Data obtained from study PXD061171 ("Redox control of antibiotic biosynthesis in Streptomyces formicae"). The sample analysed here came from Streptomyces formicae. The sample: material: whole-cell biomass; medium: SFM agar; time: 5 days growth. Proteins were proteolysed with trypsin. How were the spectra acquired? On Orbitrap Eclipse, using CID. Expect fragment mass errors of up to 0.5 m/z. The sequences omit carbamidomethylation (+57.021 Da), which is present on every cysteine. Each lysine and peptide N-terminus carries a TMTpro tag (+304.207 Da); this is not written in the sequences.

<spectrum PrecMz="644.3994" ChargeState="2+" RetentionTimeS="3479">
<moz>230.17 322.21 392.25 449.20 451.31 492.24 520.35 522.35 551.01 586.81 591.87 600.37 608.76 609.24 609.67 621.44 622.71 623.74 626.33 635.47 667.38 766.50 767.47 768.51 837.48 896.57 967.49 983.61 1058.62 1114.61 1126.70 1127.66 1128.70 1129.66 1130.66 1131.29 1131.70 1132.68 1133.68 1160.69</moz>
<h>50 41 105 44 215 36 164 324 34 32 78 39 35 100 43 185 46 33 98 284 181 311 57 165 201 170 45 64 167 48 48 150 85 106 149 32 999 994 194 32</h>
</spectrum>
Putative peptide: SGAFVAK
Match confidence: 0.99
Alternatives: -
PTMs: only the fixed ones
Calculated monoisotopic mass: 1286.7844 Da
Precursor mass error: -0.1 ppm
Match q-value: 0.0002
Protein: Secreted protein (KY5_1957c, A0A291Q657)
Protein positions: 377-383
Ion assignments:
m/z 522.35: y_2+
m/z 766.50: b_5+
m/z 635.47: precursor-H2O++
m/z 451.31: y_1+
m/z 837.48: b_6+
m/z 621.44: y_3+
m/z 667.38: b_4+
m/z 896.57: y_6+
m/z 768.51: y_4+
m/z 520.35: b_3+
m/z 392.25: b_1+
m/z 767.47: b_5+ isotope
m/z 449.20: b_2+
m/z 492.24: a_3+